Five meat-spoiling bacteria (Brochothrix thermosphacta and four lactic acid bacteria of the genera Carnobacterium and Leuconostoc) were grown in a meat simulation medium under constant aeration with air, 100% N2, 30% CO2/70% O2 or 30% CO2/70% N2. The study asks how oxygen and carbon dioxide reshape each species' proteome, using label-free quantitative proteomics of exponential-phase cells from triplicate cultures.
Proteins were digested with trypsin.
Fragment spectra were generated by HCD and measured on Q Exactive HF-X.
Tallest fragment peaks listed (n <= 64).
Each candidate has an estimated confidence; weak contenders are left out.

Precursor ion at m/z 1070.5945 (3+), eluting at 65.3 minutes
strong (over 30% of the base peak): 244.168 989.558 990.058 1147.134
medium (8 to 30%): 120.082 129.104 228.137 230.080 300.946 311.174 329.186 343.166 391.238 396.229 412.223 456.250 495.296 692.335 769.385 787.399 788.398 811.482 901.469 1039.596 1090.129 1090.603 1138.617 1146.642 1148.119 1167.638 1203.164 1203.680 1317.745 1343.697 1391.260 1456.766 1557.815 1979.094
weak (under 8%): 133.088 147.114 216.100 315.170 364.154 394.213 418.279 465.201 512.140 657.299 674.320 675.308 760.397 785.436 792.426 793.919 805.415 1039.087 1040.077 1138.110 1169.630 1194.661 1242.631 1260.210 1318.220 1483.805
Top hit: LNTTFDLLNTVPGLQVSTKPQGAFYLFPK, probable
Elemental formula: C151H233N35O42
Order not fixed by the main ion series: L1-N2, T4-D6, N9-T10, P12-V16, S17-K19, P20-L26
Marked peaks: y1 = 147.114; y2 = 244.168; y3 = 391.238; y10 = 1167.638; y13 = 1483.805; y18^2+ = 989.558; y19^2+ = 1039.087; y21^2+ = 1146.642; y22^2+ = 1203.164; b2 = 228.137; b3 = 329.186; b6 = 692.335; b7 = 805.415; y1-18 = 129.104; y21-17^2+ = 1138.110; y22-17^2+ = 1194.661; b3-18 = 311.174; b4-18 = 412.223; b6-18 = 674.320; b6-17 = 675.308; b7-18 = 787.399; b7-17 = 788.398; b8-17 = 901.469; int NTV = 315.170; int TFD = 364.154; int PGLQ = 396.229; int DLLN = 456.250; int TTFD = 465.201; int PGLQV = 495.296; imm(F) = 120.082; y18^2+ isotope = 990.058; y19^2+ isotope = 1039.596; y21-17^2+ isotope = 1138.617; y21^2+ isotope = 1147.134